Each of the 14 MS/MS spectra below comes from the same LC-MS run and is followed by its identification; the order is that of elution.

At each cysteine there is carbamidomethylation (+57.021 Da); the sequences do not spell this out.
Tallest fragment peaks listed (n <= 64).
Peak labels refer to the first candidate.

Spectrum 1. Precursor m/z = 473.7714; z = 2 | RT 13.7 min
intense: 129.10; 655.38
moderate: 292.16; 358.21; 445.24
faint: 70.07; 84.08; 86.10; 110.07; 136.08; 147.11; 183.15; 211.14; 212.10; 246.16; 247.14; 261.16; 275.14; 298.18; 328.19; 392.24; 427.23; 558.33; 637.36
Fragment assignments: {"147.11": "y1+", "261.16": "y2+", "358.21": "y3+", "445.24": "y4+", "558.33": "y5+", "655.38": "y6+", "328.19": "y6++", "392.24": "y7++", "292.16": "b2+", "129.10": "y1-H2O+", "427.23": "y4-H2O+", "637.36": "y6-H2O+", "275.14": "b2-NH3+", "183.15": "internal PI-CO", "211.14": "internal PI", "212.10": "internal PN", "298.18": "internal PIS", "70.07": "imm. P", "84.08": "imm. K-NH3", "86.10": "imm. L/I", "136.08": "imm. Y"}
Possible sequences:
* YKPISPNK - 0.99
Precursor error: -0.1 ppm

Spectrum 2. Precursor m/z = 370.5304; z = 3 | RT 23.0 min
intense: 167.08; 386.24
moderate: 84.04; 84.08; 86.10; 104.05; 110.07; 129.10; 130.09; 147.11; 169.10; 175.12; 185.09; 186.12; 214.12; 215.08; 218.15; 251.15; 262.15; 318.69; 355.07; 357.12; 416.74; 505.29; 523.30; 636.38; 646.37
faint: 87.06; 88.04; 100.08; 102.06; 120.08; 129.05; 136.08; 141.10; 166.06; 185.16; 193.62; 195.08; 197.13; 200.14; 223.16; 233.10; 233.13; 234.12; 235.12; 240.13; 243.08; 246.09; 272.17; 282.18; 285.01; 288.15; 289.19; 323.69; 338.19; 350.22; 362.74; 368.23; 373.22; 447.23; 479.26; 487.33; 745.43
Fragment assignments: {"147.11": "y1+", "218.15": "y2+", "289.19": "y3+", "386.24": "y4+", "193.62": "y4++", "523.30": "y5+", "262.15": "y5++", "636.38": "y6+", "318.69": "y6++", "368.23": "y7++", "129.10": "y1-H2O+", "130.09": "y1-NH3+", "200.14": "y2-H2O+", "416.74": "y8-NH3++", "243.08": "b2-H2O+", "357.12": "b3-H2O+", "102.06": "a1+", "233.10": "a2+", "240.13": "internal PAA", "350.22": "internal VIH", "84.04": "imm. E-H2O", "84.08": "imm. K-NH3", "86.10": "imm. L/I", "87.06": "imm. N", "104.05": "imm. M", "110.07": "imm. H"}
Possible sequences:
* EMNVIHPAAK - 0.99
Precursor error: -0.5 ppm

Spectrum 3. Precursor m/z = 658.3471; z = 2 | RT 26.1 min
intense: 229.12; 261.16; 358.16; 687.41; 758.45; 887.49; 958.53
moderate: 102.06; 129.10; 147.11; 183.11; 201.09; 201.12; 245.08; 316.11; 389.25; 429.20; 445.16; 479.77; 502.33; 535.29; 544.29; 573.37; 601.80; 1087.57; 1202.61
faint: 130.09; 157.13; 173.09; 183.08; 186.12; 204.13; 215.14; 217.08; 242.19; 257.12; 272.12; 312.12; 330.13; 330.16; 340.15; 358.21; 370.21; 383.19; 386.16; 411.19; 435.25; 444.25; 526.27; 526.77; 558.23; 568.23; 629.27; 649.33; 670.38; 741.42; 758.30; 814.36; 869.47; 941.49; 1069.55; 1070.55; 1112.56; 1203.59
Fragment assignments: {"147.11": "y1+", "204.13": "y2+", "261.16": "y3+", "389.25": "y4+", "502.33": "y5+", "573.37": "y6+", "687.41": "y7+", "758.45": "y8+", "887.49": "y9+", "444.25": "y9++", "958.53": "y10+", "479.77": "y10++", "1087.57": "y11+", "544.29": "y11++", "1202.61": "y12+", "601.80": "y12++", "229.12": "b2+", "358.16": "b3+", "429.20": "b4+", "558.23": "b5+", "629.27": "b6+", "814.36": "b8+", "1112.56": "b11+", "129.10": "y1-H2O+", "130.09": "y1-NH3+", "186.12": "y2-H2O+", "670.38": "y7-NH3+", "435.25": "y9-H2O++", "1070.55": "y11-NH3+", "535.29": "y11-H2O++", "340.15": "b3-H2O+", "411.19": "b4-H2O+", "201.12": "a2+", "330.16": "a3+", "173.09": "internal EA-CO", "183.08": "internal EA-H2O", "201.09": "internal EA", "217.08": "internal DE-CO", "242.19": "internal LK", "245.08": "internal DE", "257.12": "internal ANA", "272.12": "internal AEA", "312.12": "internal EAE-H2O", "316.11": "internal DEA", "330.13": "internal EAE", "370.21": "internal ANAL", "386.16": "internal AEAN", "445.16": "internal DEAE", "102.06": "imm. E"}
Possible sequences:
* LDEAEANALKGGK - 0.99
Precursor error: +1.3 ppm

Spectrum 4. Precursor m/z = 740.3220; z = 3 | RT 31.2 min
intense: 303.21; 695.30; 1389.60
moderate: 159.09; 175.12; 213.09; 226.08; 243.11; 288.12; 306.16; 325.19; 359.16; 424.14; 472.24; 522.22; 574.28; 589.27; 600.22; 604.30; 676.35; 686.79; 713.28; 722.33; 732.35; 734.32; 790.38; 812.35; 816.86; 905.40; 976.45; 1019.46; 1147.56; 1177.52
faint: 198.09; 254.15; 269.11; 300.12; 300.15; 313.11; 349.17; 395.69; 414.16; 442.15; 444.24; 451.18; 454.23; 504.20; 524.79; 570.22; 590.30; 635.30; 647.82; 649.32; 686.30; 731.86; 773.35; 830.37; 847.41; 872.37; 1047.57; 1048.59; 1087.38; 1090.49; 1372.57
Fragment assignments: {"175.12": "y1+", "303.21": "y2+", "604.30": "y5+", "790.38": "y6+", "395.69": "y6++", "905.40": "y7+", "976.45": "y8+", "1090.49": "y9+", "1177.52": "y10+", "589.27": "y10++", "1389.60": "y12+", "695.30": "y12++", "773.35": "y14++", "816.86": "y15++", "243.11": "b2+", "830.37": "b8+", "1372.57": "y12-NH3+", "686.30": "y12-H2O++", "686.79": "y12-NH3++", "872.37": "y16-NH3++", "226.08": "b2-NH3+", "313.11": "b3-NH3+", "442.15": "b4-NH3+", "570.22": "b5-NH3+", "713.28": "b7-H2O+", "812.35": "b8-H2O+", "734.32": "parent-H2O+++", "213.09": "internal PD", "254.15": "internal GVP", "300.12": "internal PDS", "414.16": "internal PDSN", "600.22": "internal PDSNAD", "159.09": "imm. W"}
Possible sequences:
* QNSEQSGVPDSNADWGEDKR - 0.99
Precursor error: -3.7 ppm

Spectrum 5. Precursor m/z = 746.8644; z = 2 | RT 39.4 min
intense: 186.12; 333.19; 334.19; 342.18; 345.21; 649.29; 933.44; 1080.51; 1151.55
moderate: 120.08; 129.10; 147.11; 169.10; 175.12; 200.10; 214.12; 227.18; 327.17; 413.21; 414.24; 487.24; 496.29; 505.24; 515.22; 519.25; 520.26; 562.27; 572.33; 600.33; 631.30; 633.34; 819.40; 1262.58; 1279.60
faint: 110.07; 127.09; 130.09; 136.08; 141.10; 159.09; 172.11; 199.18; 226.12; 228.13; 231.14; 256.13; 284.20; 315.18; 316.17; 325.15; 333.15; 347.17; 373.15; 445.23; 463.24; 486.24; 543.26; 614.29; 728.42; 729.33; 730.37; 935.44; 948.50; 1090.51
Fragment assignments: {"147.11": "y1+", "345.21": "y3+", "505.24": "y4+", "562.27": "y5+", "649.29": "y6+", "819.40": "y8+", "933.44": "y9+", "1080.51": "y10+", "1151.55": "y11+", "1279.60": "y12+", "214.12": "b2+", "342.18": "b3+", "413.21": "b4+", "129.10": "y1-H2O+", "130.09": "y1-NH3+", "1262.58": "y12-NH3+", "631.30": "y12-H2O++", "325.15": "b3-NH3+", "543.26": "b5-NH3+", "186.12": "a2+", "172.11": "internal QA-CO", "200.10": "internal QA", "228.13": "internal VQ", "333.15": "internal AFN", "347.17": "internal QAF", "120.08": "imm. F"}
Possible sequences:
* NVQAFNAVSGCPTK - 0.99
Precursor error: +0.2 ppm

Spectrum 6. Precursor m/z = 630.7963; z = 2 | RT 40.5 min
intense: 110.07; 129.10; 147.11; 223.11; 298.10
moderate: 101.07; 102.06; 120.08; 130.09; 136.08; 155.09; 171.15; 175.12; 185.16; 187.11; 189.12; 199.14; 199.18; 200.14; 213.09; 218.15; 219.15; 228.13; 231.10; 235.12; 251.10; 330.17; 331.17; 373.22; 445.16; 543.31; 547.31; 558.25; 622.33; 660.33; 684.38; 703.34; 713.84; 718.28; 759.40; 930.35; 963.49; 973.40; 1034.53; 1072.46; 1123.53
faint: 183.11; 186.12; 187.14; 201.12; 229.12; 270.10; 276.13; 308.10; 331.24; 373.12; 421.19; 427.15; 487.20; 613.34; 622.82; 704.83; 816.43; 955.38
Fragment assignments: {"147.11": "y1+", "218.15": "y2+", "331.24": "y3+", "543.31": "y5+", "703.34": "y6+", "816.43": "y7+", "963.49": "y8+", "1123.53": "y9+", "298.10": "b2+", "445.16": "b3+", "558.25": "b4+", "718.28": "b5+", "930.35": "b7+", "129.10": "y1-H2O+", "130.09": "y1-NH3+", "200.14": "y2-H2O+", "201.12": "y2-NH3+", "427.15": "b3-H2O+", "270.10": "a2+", "373.12": "internal CPD", "421.19": "internal CFI", "110.07": "imm. H", "120.08": "imm. F"}
Possible sequences:
* HCFICPDIAK - 0.99
Precursor error: -0.8 ppm

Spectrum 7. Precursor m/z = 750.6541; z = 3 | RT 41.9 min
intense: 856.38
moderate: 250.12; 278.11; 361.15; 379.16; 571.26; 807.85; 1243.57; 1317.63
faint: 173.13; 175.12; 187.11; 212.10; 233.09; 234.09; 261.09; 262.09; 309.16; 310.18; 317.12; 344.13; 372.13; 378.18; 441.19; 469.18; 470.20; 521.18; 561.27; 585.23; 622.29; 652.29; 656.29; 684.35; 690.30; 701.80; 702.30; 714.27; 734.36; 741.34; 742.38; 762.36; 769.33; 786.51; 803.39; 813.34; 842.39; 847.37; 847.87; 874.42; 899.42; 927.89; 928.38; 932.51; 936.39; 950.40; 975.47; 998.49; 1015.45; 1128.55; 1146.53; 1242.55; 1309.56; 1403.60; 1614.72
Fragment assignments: {"310.18": "y2+", "470.20": "y3+", "585.23": "y4+", "714.27": "y5+", "813.34": "y6+", "950.40": "y7+", "1146.53": "y9+", "1243.57": "y10+", "622.29": "y10++", "1403.60": "y11+", "807.85": "y13++", "856.38": "y14++", "936.39": "y15++", "278.11": "b2+", "379.16": "b3+", "847.37": "y14-H2O++", "847.87": "y14-NH3++", "927.89": "y15-NH3++", "261.09": "b2-NH3+", "361.15": "b3-H2O+", "521.18": "b4-H2O+", "250.12": "a2+", "212.10": "internal PN", "234.09": "internal TC-CO", "262.09": "internal TC", "309.16": "internal PPN", "372.13": "internal PNC", "469.18": "internal CPPN", "928.38": "y15-NH3++ 13C"}
Possible sequences:
* NYTCPPNCPPVHVEDCYK - 0.99
Precursor error: +2.9 ppm

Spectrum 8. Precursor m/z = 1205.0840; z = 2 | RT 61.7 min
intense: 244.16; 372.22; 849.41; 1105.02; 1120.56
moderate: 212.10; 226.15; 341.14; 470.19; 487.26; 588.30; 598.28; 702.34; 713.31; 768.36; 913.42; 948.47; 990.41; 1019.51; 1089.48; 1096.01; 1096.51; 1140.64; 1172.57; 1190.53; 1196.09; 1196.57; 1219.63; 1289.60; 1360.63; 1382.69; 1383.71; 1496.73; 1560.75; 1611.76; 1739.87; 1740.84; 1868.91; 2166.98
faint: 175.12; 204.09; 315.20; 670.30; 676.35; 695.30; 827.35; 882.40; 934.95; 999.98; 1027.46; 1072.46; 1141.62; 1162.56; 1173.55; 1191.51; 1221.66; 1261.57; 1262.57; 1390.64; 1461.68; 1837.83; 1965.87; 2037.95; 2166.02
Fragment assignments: {"244.16": "y2+", "315.20": "y3+", "372.22": "y4+", "487.26": "y5+", "588.30": "y6+", "702.34": "y7+", "849.41": "y8+", "948.47": "y9+", "1019.51": "y10+", "1120.56": "y11+", "1219.63": "y12+", "1382.69": "y13+", "1496.73": "y14+", "1611.76": "y15+", "1739.87": "y16+", "1868.91": "y17+", "934.95": "y17++", "1105.02": "y20++", "670.30": "b6+", "913.42": "b8+", "1027.46": "b9+", "1190.53": "b10+", "1289.60": "b11+", "1390.64": "b12+", "1461.68": "b13+", "1560.75": "b14+", "2037.95": "b18+", "2166.02": "b20+", "226.15": "y2-H2O+", "1096.01": "y20-H2O++", "1096.51": "y20-NH3++", "1196.09": "parent-H2O++", "1196.57": "parent-NH3++", "212.10": "internal PN", "341.14": "internal PNE", "470.19": "internal PNEE", "598.28": "internal PNEEK", "713.31": "internal PNEEKD"}
Possible sequences:
* SLPNEEKDNYVTAVFNTDGAPK - 0.99
Precursor error: +1.6 ppm

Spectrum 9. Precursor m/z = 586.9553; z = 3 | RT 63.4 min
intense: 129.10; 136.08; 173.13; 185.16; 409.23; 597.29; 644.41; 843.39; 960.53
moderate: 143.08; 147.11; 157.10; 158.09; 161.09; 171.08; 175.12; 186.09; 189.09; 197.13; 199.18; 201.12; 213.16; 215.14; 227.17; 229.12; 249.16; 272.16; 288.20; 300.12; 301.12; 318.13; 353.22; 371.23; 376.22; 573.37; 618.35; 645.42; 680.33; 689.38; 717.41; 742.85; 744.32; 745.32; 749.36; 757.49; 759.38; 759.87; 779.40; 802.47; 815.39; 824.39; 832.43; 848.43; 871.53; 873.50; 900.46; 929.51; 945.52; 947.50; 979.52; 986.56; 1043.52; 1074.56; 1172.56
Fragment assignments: {"175.12": "y1+", "409.23": "y3+", "597.29": "y5+", "744.32": "y6+", "843.39": "y7+", "1043.52": "y9+", "1172.56": "y10+", "189.09": "b2+", "318.13": "b3+", "158.09": "y1-NH3+", "680.33": "y6-CH4SO+", "779.40": "y7-CH4SO+", "979.52": "y9-CH4SO+", "171.08": "b2-H2O+", "300.12": "b3-H2O+", "161.09": "a2+"}
Possible sequences:
* STELGVESIVM[+15.9949]GMPHR - 0.98
Precursor error: +0.0 ppm

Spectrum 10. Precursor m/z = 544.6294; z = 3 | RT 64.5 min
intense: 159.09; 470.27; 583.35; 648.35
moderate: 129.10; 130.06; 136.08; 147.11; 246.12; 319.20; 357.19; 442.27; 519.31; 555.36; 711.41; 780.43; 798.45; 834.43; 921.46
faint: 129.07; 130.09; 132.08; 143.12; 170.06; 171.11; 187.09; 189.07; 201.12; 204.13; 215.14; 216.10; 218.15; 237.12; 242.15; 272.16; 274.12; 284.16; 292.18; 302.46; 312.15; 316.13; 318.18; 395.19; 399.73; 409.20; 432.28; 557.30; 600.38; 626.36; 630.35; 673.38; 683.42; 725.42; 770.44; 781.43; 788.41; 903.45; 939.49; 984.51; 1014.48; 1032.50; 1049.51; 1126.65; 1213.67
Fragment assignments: {"147.11": "y1+", "218.15": "y2+", "319.20": "y3+", "432.28": "y4+", "519.31": "y5+", "648.35": "y6+", "834.43": "y7+", "921.46": "y8+", "357.19": "b3+", "470.27": "b4+", "583.35": "b5+", "292.18": "b5++", "711.41": "b6+", "798.45": "b7+", "399.73": "b7++", "129.10": "y1-H2O+", "130.09": "y1-NH3+", "201.12": "y2-NH3+", "630.35": "y6-H2O+", "409.20": "y7-NH3++", "1032.50": "y9-NH3+", "780.43": "b7-H2O+", "781.43": "b7-NH3+", "442.27": "a4+", "555.36": "a5+", "683.42": "a6+", "215.14": "internal LT", "216.10": "internal QS", "242.15": "internal LQ", "246.12": "internal SW-CO", "274.12": "internal SW", "316.13": "internal WE", "159.09": "imm. W"}
Possible sequences:
* RAEILQSWESLTAK - 0.99
Precursor error: -0.9 ppm

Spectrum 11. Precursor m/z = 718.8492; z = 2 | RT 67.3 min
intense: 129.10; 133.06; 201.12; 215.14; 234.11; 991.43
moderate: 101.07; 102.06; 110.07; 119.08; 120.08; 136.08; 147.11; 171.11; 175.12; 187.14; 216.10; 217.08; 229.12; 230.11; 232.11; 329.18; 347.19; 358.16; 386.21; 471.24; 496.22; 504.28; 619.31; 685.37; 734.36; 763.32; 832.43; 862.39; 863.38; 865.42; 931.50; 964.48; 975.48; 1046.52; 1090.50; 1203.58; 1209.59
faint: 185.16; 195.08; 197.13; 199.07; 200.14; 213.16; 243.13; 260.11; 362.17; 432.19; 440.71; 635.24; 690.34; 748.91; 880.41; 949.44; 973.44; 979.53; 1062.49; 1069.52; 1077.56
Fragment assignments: {"133.06": "y1+", "234.11": "y2+", "347.19": "y3+", "229.12": "b2+", "504.28": "b4+", "619.31": "b5+", "863.38": "b7+", "432.19": "b7++", "991.43": "b8+", "496.22": "b8++", "1090.50": "b9+", "1203.58": "b10+", "216.10": "y2-H2O+", "217.08": "y2-NH3+", "329.18": "y3-H2O+", "973.44": "b8-H2O+", "201.12": "a2+", "185.16": "internal VL-CO", "187.14": "internal LT-CO", "197.13": "internal LT-H2O", "213.16": "internal VL", "215.14": "internal LT", "101.07": "imm. Q", "102.06": "imm. E", "120.08": "imm. F"}
Possible sequences:
* DLKFDDEQVLTN - 0.99
Precursor error: +0.5 ppm

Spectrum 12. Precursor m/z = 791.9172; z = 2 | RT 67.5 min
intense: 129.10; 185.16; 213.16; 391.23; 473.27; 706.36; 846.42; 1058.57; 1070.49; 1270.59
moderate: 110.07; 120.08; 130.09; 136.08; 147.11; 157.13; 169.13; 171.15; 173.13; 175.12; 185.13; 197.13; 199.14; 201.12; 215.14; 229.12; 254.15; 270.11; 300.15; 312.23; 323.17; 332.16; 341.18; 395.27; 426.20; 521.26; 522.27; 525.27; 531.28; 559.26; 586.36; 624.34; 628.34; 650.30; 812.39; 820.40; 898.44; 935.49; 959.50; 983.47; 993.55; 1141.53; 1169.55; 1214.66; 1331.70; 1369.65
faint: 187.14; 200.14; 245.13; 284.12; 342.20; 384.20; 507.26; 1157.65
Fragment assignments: {"147.11": "y1+", "521.26": "y5+", "650.30": "y6+", "846.42": "y8+", "959.50": "y9+", "1058.57": "y10+", "1157.65": "y11+", "1214.66": "y12+", "270.11": "b3+", "426.20": "b5+", "525.27": "b6+", "624.34": "b7+", "129.10": "y1-H2O+", "130.09": "y1-NH3+", "507.26": "b6-H2O+", "254.15": "internal GPV", "312.23": "internal VVI"}
Possible sequences:
* DGPVGVVIPVEGTTDK - 0.99
Precursor error: -3.3 ppm

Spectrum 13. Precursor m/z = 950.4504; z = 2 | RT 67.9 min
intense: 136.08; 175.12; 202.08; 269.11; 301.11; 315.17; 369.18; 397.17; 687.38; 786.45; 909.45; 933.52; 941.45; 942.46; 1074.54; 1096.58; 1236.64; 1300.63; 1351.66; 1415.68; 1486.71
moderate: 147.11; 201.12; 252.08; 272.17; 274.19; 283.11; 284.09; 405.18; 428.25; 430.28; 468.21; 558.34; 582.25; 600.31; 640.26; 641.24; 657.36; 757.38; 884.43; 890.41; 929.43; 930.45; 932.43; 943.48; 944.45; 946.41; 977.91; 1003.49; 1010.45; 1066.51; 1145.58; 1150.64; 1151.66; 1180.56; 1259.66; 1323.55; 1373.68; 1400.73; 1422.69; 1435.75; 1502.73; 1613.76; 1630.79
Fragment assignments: {"175.12": "y1+", "274.19": "y2+", "430.28": "y4+", "558.34": "y5+", "687.38": "y6+", "786.45": "y7+", "933.52": "y8+", "1096.58": "y9+", "1300.63": "y11+", "1415.68": "y12+", "1486.71": "y13+", "301.11": "b3+", "1236.64": "y11-CH4SO+", "1351.66": "y12-CH4SO+", "1422.69": "y13-CH4SO+", "283.11": "b3-H2O+", "284.09": "b3-NH3+", "397.17": "b4-NH3+", "468.21": "b5-NH3+", "582.25": "b6-H2O+", "640.26": "b7-NH3+", "941.45": "parent-H2O++", "136.08": "imm. Y"}
Possible sequences:
* QGDIADGM[+15.9949]YFVEQGVVR - 0.99
Precursor error: +1.6 ppm
Looks chimeric with: MHQEDLAALEQLTEDR (2+), giving b2+ 269.11, y9+ 1074.54, y10+ 1145.58, y13+ 1502.73, y14+ 1630.79

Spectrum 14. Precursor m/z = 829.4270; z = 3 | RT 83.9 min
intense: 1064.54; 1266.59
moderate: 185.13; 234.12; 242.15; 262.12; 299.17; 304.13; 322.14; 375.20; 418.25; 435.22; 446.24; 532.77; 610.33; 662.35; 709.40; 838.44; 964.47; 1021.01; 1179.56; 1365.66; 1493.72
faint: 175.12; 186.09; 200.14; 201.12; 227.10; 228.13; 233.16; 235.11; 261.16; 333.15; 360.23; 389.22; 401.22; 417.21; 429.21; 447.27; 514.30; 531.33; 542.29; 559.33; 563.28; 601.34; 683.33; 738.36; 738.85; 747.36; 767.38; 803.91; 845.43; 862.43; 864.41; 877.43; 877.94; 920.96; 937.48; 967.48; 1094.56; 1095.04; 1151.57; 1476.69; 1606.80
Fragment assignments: {"175.12": "y1+", "360.23": "y3+", "447.27": "y4+", "610.33": "y5+", "709.40": "y6+", "838.44": "y7+", "967.48": "y8+", "1064.54": "y9+", "532.77": "y9++", "1179.56": "y10+", "1266.59": "y11+", "1365.66": "y12+", "683.33": "y12++", "1493.72": "y13+", "747.36": "y13++", "1606.80": "y14+", "803.91": "y14++", "920.96": "y16++", "964.47": "y17++", "1021.01": "y18++", "1094.56": "y19++", "1151.57": "y20++", "185.13": "b2+", "299.17": "b3+", "446.24": "b4+", "559.33": "b5+", "1476.69": "y13-NH3+", "738.36": "y13-H2O++", "738.85": "y13-NH3++", "429.21": "b4-NH3+", "542.29": "b5-NH3+", "418.25": "a4+", "531.33": "a5+", "186.09": "internal AN", "200.14": "internal QV-CO", "201.12": "internal IS", "227.10": "internal PE", "228.13": "internal QV", "233.16": "internal FI-CO", "234.12": "internal NF-CO", "235.11": "internal SF", "242.15": "internal LQ", "261.16": "internal FI", "262.12": "internal NF", "304.13": "internal SSF-H2O", "322.14": "internal SSF", "333.15": "internal ANF", "375.20": "internal NFI", "389.22": "internal FLQ", "435.22": "internal FISS"}
Possible sequences:
* LANFISSFLQVSDPEEVYSGKR - 0.99
Precursor error: +4.1 ppm

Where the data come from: The biological material was derived from Nasonia vitripennis. The proteins had been digested by trypsin. The data come from Q Exactive HF.